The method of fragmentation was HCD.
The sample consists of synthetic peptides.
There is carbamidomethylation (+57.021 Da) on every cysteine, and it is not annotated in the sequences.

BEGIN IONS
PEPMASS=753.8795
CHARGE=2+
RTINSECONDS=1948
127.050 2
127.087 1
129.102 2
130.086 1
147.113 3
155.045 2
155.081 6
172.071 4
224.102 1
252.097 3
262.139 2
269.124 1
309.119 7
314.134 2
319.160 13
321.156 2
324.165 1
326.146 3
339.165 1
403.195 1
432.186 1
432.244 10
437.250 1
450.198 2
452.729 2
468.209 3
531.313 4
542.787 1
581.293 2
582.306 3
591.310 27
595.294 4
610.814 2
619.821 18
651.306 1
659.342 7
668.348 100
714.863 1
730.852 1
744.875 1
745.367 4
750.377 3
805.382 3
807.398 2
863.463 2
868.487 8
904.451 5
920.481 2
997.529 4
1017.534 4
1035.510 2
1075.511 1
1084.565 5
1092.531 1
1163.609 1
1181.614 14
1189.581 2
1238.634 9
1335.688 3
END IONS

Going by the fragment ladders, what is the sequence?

The 2+ precursor ion, m/z 753.8795, has neutral mass 1505.744 Da.

y series (read from the C-terminus; start 19.018, water plus a proton):
y1 147.113: +128.095 = K
y2 262.139: +115.026 = D
y3 319.160: +57.021 = G
y4 432.244: +113.084 = L/I
y5 531.313: +99.069 = V
y ion 868.487: +337.174 = an unread stretch
y ion 997.529: +129.042 = E
y ion 1084.565: +87.036 = S
y ion 1181.614: +97.049 = P
y ion 1238.634: +57.020 = G
y ion 1335.688: +97.054 = P
Spacing between the final y ion and MH+: 171.06 = tentatively G + N, order unknown

b series, N-terminal end first, starting from the mass of a proton (1.007):
b2 172.071: +171.064 = tentatively G + N, order unknown
b3 269.124: +97.053 = P
b4 326.146: +57.022 = G
b ion 1075.511: +749.365 = an unread stretch

Reading, N- to C-terminus: (171.064 Da)PGPSE(337.174 Da)VLGDK (unresolved stretches are given as masses). L stands for leucine or isoleucine, which have the same mass.

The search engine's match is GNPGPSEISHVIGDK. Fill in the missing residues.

GN weighs 171.064, for the gap of 171.064.
ISH weighs 337.175, for the gap of 337.174.
The whole peptide comes to 1505.747 Da, against 1505.744 measured.

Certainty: 0.99
Fragment assignments:
ion	m/z
internal PG-28	127.087
y1-18	129.102
y1-17	130.086
y1	147.113
b2-17	155.045
internal PG	155.081
b2	172.071
b3-17	252.097
y2	262.139
b3	269.124
b4-17	309.119
internal PSE	314.134
y3	319.160
internal SHV	324.165
b4	326.146
internal PGPS	339.165
y4	432.244
internal ISHV	437.250
internal PGPSE	468.209
y5	531.313
y10(2+)	542.787
internal PGPSEI	581.293
y11-18(2+)	582.306
y11(2+)	591.310
y12-18(2+)	610.814
y12(2+)	619.821
internal PSEISH	651.306
y13-18(2+)	659.342
y13(2+)	668.348
precursor-18(2+)	744.875
precursor-17(2+)	745.367
y8	868.487
y9	997.529
b11	1075.511
y10	1084.565
y11-18	1163.609
y11	1181.614
y12	1238.634
y13	1335.688